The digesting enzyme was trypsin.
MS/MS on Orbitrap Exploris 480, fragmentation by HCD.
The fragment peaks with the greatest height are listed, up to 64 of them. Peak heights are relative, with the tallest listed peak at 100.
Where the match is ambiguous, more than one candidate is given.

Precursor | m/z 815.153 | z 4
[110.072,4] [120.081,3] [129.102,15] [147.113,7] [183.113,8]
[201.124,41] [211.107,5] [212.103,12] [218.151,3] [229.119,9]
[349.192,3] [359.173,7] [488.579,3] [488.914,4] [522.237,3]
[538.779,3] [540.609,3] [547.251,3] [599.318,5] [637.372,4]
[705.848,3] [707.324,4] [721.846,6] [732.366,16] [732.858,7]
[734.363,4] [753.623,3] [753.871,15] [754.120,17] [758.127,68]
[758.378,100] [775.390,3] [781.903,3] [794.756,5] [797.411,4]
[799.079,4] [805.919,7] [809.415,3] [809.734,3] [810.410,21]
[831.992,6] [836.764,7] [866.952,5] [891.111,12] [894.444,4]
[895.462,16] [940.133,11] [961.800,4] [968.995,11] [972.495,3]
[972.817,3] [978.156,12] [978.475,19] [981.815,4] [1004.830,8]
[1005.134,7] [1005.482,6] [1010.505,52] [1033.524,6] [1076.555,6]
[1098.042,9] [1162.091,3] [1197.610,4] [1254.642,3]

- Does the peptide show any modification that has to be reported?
  No, nothing to report.

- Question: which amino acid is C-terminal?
  It is lysine (K).

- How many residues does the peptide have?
  The peptide has 29 residues.

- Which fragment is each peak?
  147.113 -> y1 +K, 218.151 -> y2 +A, 349.192 -> y3 +M, 1197.610 -> y11, 599.318 -> y11++, 732.366 -> y13++ +HE, 488.579 -> y13+++, 781.903 -> y14++ +V, 810.410 -> y15++ +G, 540.609 -> y15+++, 866.952 -> y16++ +I, 895.462 -> y17++ +G, 968.995 -> y18++ +F, 1033.524 -> y19++ +E, 1098.042 -> y20++ +E, 1162.091 -> y21++ +K, 1254.642 -> y23++ +NA, 836.764 -> y23+++, 940.133 -> y25+++ +FY, 978.156 -> y26+++ +N, 1010.505 -> y27+++ +P, 758.127 -> y27++++, 229.119 -> b2 +EV, 891.111 -> b24+++, 129.102 -> y1-H2O, 211.107 -> b2-H2O, 201.124 -> a2, 212.103 -> int PN, 359.173 -> int PNF, 522.237 -> int PNFY, 110.072 -> Imm-H, 120.081 -> Imm-F, 488.914 -> y13+++ isotope, 758.378 -> y27++++ isotope

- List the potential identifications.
  #1 EVPNFYNAKEEFGIGVHEAPRATNTHMAK	99%